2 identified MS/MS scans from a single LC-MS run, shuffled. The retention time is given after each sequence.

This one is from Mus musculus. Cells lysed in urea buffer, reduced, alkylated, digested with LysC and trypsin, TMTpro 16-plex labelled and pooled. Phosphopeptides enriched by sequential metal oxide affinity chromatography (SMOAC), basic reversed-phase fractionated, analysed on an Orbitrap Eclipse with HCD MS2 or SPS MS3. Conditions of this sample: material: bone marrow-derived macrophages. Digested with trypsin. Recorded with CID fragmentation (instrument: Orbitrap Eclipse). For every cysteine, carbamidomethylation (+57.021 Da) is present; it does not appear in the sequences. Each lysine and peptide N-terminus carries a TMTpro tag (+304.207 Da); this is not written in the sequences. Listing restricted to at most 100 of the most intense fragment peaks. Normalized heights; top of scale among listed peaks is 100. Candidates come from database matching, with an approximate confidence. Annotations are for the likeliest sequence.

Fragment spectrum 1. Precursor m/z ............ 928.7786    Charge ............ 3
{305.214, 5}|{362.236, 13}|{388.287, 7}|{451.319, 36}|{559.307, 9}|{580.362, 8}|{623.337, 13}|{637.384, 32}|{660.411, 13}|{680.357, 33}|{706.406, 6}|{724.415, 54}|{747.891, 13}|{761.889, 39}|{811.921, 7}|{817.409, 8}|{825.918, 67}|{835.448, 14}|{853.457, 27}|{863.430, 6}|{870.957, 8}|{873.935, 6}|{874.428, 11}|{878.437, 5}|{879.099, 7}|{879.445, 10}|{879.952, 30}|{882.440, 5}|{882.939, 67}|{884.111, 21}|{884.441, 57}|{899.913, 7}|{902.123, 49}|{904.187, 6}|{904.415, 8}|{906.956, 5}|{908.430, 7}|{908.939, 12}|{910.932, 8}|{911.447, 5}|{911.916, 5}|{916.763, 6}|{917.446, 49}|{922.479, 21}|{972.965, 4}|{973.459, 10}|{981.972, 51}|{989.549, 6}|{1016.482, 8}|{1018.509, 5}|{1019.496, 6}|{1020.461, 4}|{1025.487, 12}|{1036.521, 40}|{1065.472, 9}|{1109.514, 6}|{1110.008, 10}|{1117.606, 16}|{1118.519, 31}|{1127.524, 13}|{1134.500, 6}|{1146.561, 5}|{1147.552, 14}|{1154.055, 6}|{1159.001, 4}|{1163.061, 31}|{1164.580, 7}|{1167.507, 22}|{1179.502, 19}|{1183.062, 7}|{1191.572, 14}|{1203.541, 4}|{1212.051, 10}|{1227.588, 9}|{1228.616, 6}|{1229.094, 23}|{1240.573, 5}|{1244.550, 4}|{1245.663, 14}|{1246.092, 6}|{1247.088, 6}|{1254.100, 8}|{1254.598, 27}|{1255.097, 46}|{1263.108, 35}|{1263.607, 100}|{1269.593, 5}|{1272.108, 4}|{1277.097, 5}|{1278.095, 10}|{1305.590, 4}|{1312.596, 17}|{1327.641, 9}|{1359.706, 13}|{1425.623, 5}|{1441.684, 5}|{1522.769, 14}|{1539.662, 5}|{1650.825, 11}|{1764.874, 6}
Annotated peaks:
whole tag	305.21
b1+	362.24
y1+	451.32
b7++	559.31
y2+	580.36
b8++	623.34
y3+	637.38
b9++	680.36
y4-H2O+	706.41
y4+	724.42
b10++	761.89
b11-NH3++	817.41
b11++	825.92
y5-H2O+	835.45
y5+	853.46
b12-H2O++	873.94
b12-NH3++	874.43
b12++	882.94
b13-H3PO4++	917.45
y6-H3PO4+	922.48
b14-H3PO4++	981.97
b6+	989.55
y6+	1020.46
b15-H3PO4++	1025.49
y7-H3PO4+	1036.52
b15-H2O++	1065.47
b7+	1117.61
b17-H3PO4++	1118.52
y7+	1134.50
b17-NH3++	1159.00
y17-H3PO4++	1163.06
y8-H3PO4+	1164.58
b17++	1167.51
y17-NH3++	1203.54
y17++	1212.05
y8-H2O+	1244.55
b8+	1245.66
y9-H3PO4+	1327.64
b9+	1359.71
y9+	1425.62
y10-H3PO4+	1441.68
b10+	1522.77
y10+	1539.66
b11+	1650.83
b12+	1764.87
Call: GPPRNYQQNYQNS(ph)ESGEK (0.99)
RT (min): 42.1

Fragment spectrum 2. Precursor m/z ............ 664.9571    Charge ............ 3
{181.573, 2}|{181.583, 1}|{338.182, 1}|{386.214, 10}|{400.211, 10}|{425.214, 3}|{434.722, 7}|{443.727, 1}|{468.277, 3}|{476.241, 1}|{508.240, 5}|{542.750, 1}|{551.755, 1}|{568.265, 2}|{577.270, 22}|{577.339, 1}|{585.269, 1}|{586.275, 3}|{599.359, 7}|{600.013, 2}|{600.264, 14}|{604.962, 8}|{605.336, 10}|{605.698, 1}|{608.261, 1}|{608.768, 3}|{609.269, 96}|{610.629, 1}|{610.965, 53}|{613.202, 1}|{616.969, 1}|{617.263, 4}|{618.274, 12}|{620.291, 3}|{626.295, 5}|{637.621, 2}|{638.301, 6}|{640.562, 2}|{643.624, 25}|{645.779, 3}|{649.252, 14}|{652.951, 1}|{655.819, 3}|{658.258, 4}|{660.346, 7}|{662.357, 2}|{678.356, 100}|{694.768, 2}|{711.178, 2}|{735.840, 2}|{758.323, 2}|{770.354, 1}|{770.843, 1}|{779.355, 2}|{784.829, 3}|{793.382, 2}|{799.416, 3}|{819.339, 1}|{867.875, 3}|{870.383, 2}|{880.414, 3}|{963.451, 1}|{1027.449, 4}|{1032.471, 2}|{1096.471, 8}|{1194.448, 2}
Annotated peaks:
y2+	338.18
b4++	400.21
y3+	425.21
b5-H3PO4++	434.72
b1+	468.28
b6-H3PO4++	508.24
b7-H3PO4++	551.76
a2+	577.34
b2+	605.34
b8-H3PO4++	609.27
y11-H3PO4++	617.26
prec-CH4SO+++	643.62
y12-H3PO4++	645.78
b8-H2O++	649.25
b8++	658.26
y6-H2O+	660.35
b3+	662.36
y6+	678.36
y12++	694.77
b11-H3PO4++	735.84
b12-H3PO4++	779.36
b11++	784.83
y7+	793.38
b4+	799.42
b12-H2O++	819.34
y8+	880.41
y9-CH4SO+	963.45
y9+	1027.45
y10-H3PO4+	1096.47
y10+	1194.45
Call: YHGHS(ph)M(ox)SDPGVSYR (0.99)
RT (min): 28.7